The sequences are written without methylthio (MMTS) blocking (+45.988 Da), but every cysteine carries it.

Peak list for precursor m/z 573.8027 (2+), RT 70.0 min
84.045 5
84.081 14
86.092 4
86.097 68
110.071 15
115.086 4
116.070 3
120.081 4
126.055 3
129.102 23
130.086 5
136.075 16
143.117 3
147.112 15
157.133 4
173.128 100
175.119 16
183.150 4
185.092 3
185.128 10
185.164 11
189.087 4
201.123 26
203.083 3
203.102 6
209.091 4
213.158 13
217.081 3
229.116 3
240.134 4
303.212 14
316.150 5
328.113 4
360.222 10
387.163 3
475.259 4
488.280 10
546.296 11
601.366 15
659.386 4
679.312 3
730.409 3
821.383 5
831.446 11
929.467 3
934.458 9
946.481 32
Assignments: 147.112 y1, 360.222 y3, 488.280 y4, 601.366 y5, 730.409 y6, 831.446 y7, 946.481 y8, 201.123 b2, 316.150 b3, 129.102 y1-H2O, 130.086 y1-NH3, 173.128 a2, 189.087 DT-CO internal, 217.081 DT internal, 229.116 LD internal, 84.045 immonium E-H2O, 84.081 immonium K-NH3, 86.097 immonium L/I
Sequence: SLDTEIQNVK (confidence 99%)
Theoretical neutral mass: 1145.5928 Da
Backbone bonds with an ion: 7 of 9
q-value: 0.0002
From protein: Protein ZDS2 (ZDS2, P54786)
Location: 58-67
Protein's organism: Saccharomyces cerevisiae

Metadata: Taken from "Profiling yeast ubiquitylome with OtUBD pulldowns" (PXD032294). The biological material was derived from Saccharomyces cerevisiae. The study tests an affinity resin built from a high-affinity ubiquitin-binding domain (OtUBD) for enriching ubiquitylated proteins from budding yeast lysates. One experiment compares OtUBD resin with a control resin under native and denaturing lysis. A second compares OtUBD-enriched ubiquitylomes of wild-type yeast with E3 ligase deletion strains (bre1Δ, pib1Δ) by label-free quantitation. Sample details: material: whole cell lysate, affinity pulldown eluate; medium: YPD; time: mid-exponential phase. Proteolysis: trypsin. The data come from Q Exactive.